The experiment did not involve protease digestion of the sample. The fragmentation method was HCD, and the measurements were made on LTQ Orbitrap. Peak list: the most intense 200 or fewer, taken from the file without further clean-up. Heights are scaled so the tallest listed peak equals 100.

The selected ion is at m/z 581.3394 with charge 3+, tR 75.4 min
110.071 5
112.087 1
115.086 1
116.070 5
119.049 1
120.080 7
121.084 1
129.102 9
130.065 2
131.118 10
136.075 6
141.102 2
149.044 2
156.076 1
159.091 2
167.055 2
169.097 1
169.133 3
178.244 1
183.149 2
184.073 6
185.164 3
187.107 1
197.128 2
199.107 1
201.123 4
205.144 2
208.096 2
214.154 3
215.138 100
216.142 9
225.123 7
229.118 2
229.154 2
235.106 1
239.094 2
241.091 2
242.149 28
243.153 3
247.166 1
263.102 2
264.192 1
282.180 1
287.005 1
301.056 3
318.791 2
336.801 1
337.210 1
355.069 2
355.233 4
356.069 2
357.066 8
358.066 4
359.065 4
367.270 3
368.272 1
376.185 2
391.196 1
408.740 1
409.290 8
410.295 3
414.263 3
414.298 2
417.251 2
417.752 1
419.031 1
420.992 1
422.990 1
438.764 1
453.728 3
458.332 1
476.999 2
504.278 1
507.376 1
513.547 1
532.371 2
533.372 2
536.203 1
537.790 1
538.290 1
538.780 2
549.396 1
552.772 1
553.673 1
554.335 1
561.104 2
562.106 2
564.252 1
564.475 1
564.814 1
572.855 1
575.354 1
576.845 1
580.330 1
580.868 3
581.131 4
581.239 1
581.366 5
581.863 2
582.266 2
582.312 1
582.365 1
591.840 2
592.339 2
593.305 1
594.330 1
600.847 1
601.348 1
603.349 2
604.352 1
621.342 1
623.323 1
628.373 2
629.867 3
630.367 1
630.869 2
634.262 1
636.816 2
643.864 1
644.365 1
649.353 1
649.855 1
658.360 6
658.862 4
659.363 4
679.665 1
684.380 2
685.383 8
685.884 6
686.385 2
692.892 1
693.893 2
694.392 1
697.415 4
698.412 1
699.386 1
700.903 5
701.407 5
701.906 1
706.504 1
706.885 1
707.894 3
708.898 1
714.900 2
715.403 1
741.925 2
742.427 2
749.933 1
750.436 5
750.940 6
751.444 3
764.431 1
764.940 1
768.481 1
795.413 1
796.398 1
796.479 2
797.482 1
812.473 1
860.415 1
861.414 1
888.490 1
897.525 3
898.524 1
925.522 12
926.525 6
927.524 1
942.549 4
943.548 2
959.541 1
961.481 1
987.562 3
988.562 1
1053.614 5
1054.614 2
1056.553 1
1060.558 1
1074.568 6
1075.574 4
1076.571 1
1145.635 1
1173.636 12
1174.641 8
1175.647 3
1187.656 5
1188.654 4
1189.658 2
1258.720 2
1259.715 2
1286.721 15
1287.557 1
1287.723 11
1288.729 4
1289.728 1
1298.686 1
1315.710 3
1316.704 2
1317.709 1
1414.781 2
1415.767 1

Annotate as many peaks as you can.
112.087 R-NH3 immonium, 120.080 F immonium, 121.084 F immonium isotope, 159.091 W immonium, 197.128 y2-H2O, 201.123 int VE-CO, 214.154 a2, 215.138 y2, 216.142 y2 isotope, 225.123 b2-NH3, 229.118 int VE, 235.106 int FD-CO, 242.149 b2, 243.153 b2 isotope, 263.102 int FD, 355.233 b3, 376.185 int FDL, 391.196 int KFD, 504.278 int VEKF, 591.840 b9-H2O++, 592.339 b9-H2O++ isotope, 600.847 b9++, 601.348 y10++, 649.353 b10-H2O++, 649.855 b10-H2O++ isotope, 658.360 b10++, 658.862 b10++ isotope, 659.363 b10++ 2nd isotope, 685.383 y11-H2O++, 685.884 y11-H2O++ isotope, 686.385 y11-H2O++ 2nd isotope, 697.415 b5, 698.412 b5 isotope, 714.900 b11++, 715.403 b11++ isotope, 741.925 y12-H2O++, 742.427 y12-H2O++ isotope, 764.431 b12++, 764.940 b12++ isotope, 768.481 a6, 796.479 b6, 797.482 b6 isotope, 897.525 a7, 898.524 a7 isotope, 925.522 b7, 926.525 b7 isotope, 927.524 b7 2nd isotope, 1053.614 b8, 1054.614 b8 isotope, 1287.723 a10, 1288.729 a10 isotope, 1289.728 a10 2nd isotope, 1298.686 b10-NH3, 1315.710 b10, 1316.704 b10 isotope, 1317.709 b10 2nd isotope

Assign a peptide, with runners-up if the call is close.
LQIWRVEKFDLVPV, 0.99